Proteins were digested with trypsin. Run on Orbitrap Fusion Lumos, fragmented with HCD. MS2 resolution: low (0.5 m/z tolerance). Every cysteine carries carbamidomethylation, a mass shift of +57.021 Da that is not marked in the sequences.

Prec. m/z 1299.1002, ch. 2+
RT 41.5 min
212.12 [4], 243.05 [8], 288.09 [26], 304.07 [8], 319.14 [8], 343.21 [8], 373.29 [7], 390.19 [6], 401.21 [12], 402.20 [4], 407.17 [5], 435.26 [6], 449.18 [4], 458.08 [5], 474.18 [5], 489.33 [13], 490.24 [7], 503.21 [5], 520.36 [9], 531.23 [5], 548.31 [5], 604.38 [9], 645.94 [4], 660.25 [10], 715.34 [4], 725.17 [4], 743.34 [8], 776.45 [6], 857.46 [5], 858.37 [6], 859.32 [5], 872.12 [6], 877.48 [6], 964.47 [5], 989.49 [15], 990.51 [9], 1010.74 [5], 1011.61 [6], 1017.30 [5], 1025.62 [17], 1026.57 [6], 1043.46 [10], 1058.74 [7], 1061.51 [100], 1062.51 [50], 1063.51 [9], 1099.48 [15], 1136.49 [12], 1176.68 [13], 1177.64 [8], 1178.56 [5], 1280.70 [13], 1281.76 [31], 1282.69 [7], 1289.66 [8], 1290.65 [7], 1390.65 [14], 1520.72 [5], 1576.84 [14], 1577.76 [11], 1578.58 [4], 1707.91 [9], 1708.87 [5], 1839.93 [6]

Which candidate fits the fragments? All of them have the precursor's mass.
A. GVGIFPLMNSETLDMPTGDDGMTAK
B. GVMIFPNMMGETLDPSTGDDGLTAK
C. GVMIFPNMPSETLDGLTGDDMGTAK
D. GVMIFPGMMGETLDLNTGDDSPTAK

It's B: GVMIFPNMMGETLDPSTGDDGLTAK.

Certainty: very high, 99%
Annotation:
y3: 319.14
y5: 489.33
y6: 604.38
y8: 776.45
y9: 877.48
y10: 964.47
y11: 1061.51
y12: 1176.68
y13: 1289.66
y14: 1390.65
y16: 1576.84
y17: 1707.91
y20^2: 1025.62
y21^2: 1099.48
b3: 288.09
b4: 401.21
b5: 548.31
y11-H2O: 1043.46
a4: 373.29
a5: 520.36
a12: 1280.70
b4 iso1: 402.20
y11 iso1: 1062.51
y12 iso1: 1177.64
y16 iso1: 1577.76
y17 iso1: 1708.87